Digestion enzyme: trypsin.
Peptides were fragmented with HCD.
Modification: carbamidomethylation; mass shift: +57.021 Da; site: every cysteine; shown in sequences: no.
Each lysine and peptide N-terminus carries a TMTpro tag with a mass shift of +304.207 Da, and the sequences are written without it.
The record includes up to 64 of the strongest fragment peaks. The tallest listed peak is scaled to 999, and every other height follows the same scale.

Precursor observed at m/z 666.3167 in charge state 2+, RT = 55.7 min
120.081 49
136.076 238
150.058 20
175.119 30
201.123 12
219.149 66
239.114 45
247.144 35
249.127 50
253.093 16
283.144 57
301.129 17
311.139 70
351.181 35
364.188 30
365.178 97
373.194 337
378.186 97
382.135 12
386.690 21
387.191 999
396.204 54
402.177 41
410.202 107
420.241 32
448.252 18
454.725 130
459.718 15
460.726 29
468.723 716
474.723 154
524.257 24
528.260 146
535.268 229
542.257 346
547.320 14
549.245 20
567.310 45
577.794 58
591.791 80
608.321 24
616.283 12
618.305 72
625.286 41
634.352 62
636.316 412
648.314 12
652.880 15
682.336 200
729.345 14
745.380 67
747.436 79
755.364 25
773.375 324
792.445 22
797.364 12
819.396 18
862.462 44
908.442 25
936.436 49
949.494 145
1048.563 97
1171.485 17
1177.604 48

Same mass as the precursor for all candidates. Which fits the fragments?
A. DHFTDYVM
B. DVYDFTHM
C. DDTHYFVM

The peptide is DDTHYFVM (C). Tally of matched b and y ions: 6 for A, 3 for B and 12 for C.

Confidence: firm
Peak labels: 120.081 = immonium F; 136.076 = immonium Y; 150.058 = y1; 219.149 = FV-CO internal; 239.114 = TH internal; 247.144 = FV internal; 249.127 = y2; 283.144 = YF-CO internal; 301.129 = HY internal; 311.139 = YF internal; 378.186 = b4-H2O++; 387.191 = b4++; 402.177 = THY internal; 420.241 = b1; 459.718 = b5-H2O++; 468.723 = b5++; 535.268 = b2; 542.257 = b6++; 549.245 = THYF internal; 591.791 = b7++; 608.321 = a3; 618.305 = b3-H2O; 636.316 = b3; 745.380 = a4; 755.364 = b4-H2O; 773.375 = b4; 797.364 = y6; 908.442 = a5; 936.436 = b5